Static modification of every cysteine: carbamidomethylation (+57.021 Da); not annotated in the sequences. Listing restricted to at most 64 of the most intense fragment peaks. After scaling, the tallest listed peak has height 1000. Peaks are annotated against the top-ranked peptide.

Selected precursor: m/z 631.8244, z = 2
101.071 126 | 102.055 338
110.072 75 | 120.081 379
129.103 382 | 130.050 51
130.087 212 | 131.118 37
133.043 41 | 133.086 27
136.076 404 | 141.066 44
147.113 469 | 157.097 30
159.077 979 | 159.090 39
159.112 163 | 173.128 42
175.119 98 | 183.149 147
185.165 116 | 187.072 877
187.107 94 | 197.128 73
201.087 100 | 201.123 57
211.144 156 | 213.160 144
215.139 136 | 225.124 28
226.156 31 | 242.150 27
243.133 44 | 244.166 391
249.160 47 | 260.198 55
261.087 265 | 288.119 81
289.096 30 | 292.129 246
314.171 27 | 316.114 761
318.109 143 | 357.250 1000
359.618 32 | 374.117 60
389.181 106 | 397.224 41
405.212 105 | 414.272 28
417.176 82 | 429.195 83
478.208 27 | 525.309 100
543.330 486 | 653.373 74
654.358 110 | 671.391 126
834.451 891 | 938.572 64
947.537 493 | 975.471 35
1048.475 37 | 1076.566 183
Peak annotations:
- 147.11: y1
- 260.20: y2
- 357.25: y3
- 543.33: y4
- 671.39: y5
- 834.45: y6
- 947.54: y7
- 187.07: b2
- 316.11: b3
- 429.20: b4
- 129.10: y1-H2O
- 130.09: y1-NH3
- 654.36: y5-NH3
- 159.08: a2
- 288.12: a3
- 183.15: int. PI-CO
- 201.09: int. AE
- 211.14: int. PI
- 215.14: int. EL-CO
- 225.12: int. EL-H2O
- 243.13: int. EL
- 292.13: int. YQ
- 314.17: int. AEL
- 397.22: int. WPI
- 405.21: int. LYQ
- 478.21: int. YQW
- 101.07: immonium Q
- 102.06: immonium E
- 136.08: immonium Y
- 159.09: immonium W
Peptide: DAELYQWPIK
Reliability: 99%
Alternatives: n/a
Monoisotopic mass: 1261.6343 Da
Mass error: -0.0 ppm
Explained intensity: 74%
Bond coverage: 8 of 9
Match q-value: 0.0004
From protein: Mitochondrial RNA binding protein (Tb08.26A17.830, D6XL11)
Species: Trypanosoma brucei
Order not shown by the fragments: D1-A2

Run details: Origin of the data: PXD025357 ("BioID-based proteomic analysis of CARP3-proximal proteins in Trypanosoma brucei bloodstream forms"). The sample was obtained from Trypanosoma brucei. Sample conditions: material: cells; time: bloodstream form. Protease: trypsin. What were the spectra measured on? Q Exactive. Processing: isotope clusters collapsed and converted to charge 1; other peaks left as measured.